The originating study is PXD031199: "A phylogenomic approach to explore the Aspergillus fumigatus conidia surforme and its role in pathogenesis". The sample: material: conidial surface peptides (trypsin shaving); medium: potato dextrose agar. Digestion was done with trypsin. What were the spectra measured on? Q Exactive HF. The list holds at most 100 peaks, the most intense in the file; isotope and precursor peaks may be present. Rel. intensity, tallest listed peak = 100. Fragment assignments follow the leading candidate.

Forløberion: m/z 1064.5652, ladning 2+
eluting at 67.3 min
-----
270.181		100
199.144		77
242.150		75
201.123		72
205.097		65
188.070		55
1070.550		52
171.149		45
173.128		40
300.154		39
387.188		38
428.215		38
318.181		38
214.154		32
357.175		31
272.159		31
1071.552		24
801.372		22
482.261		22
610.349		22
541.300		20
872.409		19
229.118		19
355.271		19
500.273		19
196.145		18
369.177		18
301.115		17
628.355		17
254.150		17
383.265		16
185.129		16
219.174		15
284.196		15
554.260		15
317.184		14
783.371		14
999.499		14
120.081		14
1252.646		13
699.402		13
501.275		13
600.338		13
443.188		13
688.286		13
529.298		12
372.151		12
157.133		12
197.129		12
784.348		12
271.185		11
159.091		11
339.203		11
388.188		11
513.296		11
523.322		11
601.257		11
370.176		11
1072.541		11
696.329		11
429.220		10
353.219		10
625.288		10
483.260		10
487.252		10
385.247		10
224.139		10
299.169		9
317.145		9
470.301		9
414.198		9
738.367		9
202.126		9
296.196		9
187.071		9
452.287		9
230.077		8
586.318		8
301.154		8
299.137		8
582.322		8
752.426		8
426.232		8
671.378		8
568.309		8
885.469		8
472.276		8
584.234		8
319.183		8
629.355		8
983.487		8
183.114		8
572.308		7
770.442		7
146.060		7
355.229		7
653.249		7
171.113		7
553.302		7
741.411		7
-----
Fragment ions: {"205.097": "y1", "318.181": "y2", "199.144": "b2", "270.181": "b3", "383.265": "b4", "470.301": "b5", "699.402": "b8", "770.442": "b9", "885.469": "b10", "999.499": "b11", "1070.550": "b12", "452.287": "b5-H2O", "610.349": "b7-H2O", "752.426": "b9-H2O", "1252.646": "b14-H2O", "171.149": "a2", "355.271": "a4", "254.150": "ALS-H2O internal", "272.159": "ALS internal", "284.196": "VAL internal", "299.169": "NAI internal", "300.154": "IAD internal", "301.115": "ADN internal", "317.145": "SSAA internal", "357.175": "DLQ internal", "372.151": "AADN internal", "385.247": "AISI internal", "387.188": "SIAD internal", "414.198": "DNAI internal", "428.215": "ADLQ internal", "159.091": "W immonium", "271.185": "b3+i", "319.183": "y2+i", "388.188": "SIAD internal+i", "429.220": "ADLQ internal+i", "1071.552": "b12+i"}
Putative peptide: VVALSSAAADNAISIADLQIW, very strong
Precursor mass error: -2.5 ppm | Intensity explained: 48% | Bonds covered: 11 of 20 | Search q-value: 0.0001 | Source protein: Galactose oxidase (ALT_3262, A0AAN4PGI6) | Residues: 176-196 | Observed mass: 2127.116 Da